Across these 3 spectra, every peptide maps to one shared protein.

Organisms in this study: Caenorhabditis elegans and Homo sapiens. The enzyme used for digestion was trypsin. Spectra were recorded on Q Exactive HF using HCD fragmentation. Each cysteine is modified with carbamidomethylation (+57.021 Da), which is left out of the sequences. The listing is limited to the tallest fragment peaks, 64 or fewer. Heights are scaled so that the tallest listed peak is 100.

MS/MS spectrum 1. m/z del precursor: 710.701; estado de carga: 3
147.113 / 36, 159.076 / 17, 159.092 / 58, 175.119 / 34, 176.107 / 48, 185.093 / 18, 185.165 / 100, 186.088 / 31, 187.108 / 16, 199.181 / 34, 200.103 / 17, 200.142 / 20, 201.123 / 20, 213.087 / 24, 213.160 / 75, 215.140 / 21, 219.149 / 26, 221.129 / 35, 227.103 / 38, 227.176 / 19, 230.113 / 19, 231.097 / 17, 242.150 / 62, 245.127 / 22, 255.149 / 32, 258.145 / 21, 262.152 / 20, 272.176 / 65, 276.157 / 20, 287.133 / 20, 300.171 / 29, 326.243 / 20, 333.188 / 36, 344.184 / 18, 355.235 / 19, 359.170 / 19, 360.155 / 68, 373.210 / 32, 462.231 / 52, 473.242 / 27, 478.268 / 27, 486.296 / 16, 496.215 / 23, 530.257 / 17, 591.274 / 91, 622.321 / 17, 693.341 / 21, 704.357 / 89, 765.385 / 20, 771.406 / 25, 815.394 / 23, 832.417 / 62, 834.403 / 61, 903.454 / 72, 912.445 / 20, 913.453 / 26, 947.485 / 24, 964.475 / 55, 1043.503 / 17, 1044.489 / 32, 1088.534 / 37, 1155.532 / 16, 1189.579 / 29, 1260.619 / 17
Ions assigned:
m/z 159.092: imm(W)
m/z 175.119: y1
m/z 230.113: internal ATG
m/z 245.127: y2-NH3
m/z 262.152: y2
m/z 272.176: a2
m/z 287.133: y5-H2O 2+
m/z 300.171: b2
m/z 333.188: y3
m/z 344.184: internal LTE
m/z 462.231: y4
m/z 530.257: b4
m/z 591.274: y5
m/z 704.357: y6
m/z 771.406: b6
m/z 815.394: y7-NH3
m/z 832.417: y7
m/z 903.454: y8
m/z 1088.534: y10
m/z 1189.579: y11
m/z 1260.619: y12
Top hit: WLTELQVATGQAQLEEASR
Chance of being right: 99%

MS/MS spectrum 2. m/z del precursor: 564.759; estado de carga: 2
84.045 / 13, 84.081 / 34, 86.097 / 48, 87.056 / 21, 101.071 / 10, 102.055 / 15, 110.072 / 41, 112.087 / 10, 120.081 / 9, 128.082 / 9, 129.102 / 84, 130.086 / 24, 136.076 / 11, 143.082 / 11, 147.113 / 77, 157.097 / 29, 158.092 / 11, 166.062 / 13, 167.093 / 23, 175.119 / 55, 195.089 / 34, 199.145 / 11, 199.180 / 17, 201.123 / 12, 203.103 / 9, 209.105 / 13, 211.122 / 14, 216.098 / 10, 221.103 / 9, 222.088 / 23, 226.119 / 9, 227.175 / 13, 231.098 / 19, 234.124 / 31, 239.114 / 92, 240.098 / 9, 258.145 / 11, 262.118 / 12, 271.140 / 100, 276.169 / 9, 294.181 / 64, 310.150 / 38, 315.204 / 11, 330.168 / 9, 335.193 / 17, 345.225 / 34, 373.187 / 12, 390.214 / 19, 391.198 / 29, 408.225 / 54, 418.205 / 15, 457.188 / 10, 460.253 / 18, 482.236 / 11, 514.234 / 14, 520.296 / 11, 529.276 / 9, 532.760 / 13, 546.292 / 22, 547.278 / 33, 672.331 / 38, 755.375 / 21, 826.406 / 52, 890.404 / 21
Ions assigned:
m/z 86.097: imm(L/I)
m/z 110.072: imm(H)
m/z 112.087: imm(R-NH3)
m/z 158.092: y1-NH3
m/z 175.119: y1
m/z 221.103: b2-H2O
m/z 239.114: b2
m/z 310.150: b3
m/z 345.225: y3
m/z 457.188: b4
m/z 460.253: y4
m/z 482.236: y9-CH4SO 2+
m/z 514.234: y9 2+
m/z 532.760: p-CH4SO 2+
m/z 672.331: y6
m/z 826.406: y8-CH4SO
m/z 890.404: y8
Top hit: THAM(ox)PDDLGR
Chance of being right: 99%

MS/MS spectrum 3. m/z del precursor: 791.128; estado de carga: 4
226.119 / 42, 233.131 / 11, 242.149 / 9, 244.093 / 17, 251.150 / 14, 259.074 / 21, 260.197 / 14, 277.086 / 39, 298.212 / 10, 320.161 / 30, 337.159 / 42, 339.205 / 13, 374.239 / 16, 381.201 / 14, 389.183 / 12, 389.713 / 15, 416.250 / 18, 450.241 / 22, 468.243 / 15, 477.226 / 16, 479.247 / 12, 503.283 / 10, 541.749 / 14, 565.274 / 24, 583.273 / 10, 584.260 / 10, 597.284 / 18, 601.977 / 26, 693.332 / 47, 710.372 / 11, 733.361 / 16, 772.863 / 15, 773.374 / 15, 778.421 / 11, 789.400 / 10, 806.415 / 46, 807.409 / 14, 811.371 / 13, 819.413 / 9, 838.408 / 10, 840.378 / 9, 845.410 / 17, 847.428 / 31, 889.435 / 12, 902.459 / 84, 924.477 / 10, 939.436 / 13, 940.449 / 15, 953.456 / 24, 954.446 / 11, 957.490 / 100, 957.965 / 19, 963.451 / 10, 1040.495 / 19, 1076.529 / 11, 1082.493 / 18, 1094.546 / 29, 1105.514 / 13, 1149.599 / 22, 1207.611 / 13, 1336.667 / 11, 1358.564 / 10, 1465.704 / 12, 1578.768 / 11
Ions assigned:
m/z 226.119: internal PQ
m/z 242.149: internal QL
m/z 244.093: internal DQ
m/z 251.150: internal HI
m/z 259.074: internal M(ox)E-H2O
m/z 260.197: y2
m/z 277.086: internal M(ox)E
m/z 337.159: b3
m/z 339.205: internal PQL
m/z 374.239: y3
m/z 389.183: internal QLM(ox)
m/z 450.241: b4
m/z 468.243: internal EPQL
m/z 477.226: b8 2+
m/z 479.247: y8 2+
m/z 503.283: y4
m/z 541.749: b9 2+
m/z 565.274: b5
m/z 597.284: internal PQLEE
m/z 601.977: y15 3+
m/z 693.332: b6
m/z 710.372: internal PQLEEL
m/z 733.361: y12 2+
m/z 778.421: a7
m/z 789.400: b7-NH3
m/z 806.415: b7
m/z 840.378: b14-NH3 2+
m/z 845.410: y14-NH3 2+
m/z 902.459: y15 2+
m/z 940.449: y8-NH3
m/z 953.456: b8
m/z 957.490: y8
m/z 957.965: y16-H2O 2+
m/z 1040.495: y17 2+
m/z 1076.529: y9-H2O
m/z 1082.493: b9
m/z 1094.546: y9
m/z 1207.611: y10
m/z 1336.667: y11
m/z 1358.564: b11
m/z 1465.704: y12
Top hit: AQHIDQLM(ox)EM(ox)EPQLEELHPDELENIK
Chance of being right: 99%

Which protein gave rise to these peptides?
Spectrin beta chain (unc-70, E0AHA7, Caenorhabditis elegans).